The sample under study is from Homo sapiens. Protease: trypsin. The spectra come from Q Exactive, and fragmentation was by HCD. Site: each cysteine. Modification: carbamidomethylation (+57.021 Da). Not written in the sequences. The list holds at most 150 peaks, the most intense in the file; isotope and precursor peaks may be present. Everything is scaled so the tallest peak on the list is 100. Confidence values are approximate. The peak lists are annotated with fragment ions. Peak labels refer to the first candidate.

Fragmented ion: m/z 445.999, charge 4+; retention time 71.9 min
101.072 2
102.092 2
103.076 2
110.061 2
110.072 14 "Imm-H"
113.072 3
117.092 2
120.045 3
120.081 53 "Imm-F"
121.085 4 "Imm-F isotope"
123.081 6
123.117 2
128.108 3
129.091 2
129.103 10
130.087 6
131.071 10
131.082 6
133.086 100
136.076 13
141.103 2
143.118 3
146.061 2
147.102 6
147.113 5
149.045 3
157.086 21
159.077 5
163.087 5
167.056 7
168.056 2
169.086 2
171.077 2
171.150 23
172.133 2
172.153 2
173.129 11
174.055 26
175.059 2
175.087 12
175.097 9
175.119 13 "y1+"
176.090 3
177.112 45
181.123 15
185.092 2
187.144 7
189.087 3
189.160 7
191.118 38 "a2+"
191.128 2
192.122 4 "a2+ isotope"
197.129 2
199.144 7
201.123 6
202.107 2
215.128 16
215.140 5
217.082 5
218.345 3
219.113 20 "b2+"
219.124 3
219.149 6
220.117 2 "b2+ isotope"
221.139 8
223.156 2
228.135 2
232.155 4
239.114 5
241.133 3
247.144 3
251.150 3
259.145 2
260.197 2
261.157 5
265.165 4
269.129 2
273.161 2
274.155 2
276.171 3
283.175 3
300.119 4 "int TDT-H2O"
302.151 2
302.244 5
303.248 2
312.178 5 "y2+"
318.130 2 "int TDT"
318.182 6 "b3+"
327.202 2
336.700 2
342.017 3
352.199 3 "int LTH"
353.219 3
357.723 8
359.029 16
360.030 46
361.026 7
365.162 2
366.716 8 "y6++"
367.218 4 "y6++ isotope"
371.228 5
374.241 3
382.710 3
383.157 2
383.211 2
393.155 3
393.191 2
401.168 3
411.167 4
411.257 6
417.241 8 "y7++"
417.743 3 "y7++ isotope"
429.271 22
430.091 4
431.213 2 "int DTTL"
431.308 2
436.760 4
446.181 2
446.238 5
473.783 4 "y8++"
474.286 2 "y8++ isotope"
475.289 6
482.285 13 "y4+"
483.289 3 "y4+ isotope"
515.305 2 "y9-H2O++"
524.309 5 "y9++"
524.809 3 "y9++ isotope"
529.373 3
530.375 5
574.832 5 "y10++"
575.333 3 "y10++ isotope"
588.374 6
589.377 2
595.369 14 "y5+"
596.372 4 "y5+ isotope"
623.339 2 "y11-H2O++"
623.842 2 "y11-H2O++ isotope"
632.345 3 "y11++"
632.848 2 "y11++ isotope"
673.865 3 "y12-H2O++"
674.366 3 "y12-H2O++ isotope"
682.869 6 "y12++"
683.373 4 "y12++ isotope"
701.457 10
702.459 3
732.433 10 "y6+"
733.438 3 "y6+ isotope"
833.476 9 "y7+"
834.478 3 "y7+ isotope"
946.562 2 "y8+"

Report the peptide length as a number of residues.
It has 16 residues.

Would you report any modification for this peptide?
No reportable modification.

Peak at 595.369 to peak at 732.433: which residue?
The gap equals 137.064 and corresponds to histidine (H), which has a residue mass of 137.059.

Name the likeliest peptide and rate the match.
AFVVTDTTLTHLAVHR
Confidence in the match: high

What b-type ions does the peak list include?
b2 and b3.

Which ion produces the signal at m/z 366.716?
Ion: y6++. m/z: 366.716. Corresponds to the last 6 residues (HLAVHR), charge 2+.

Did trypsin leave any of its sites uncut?
Missed sites: 0.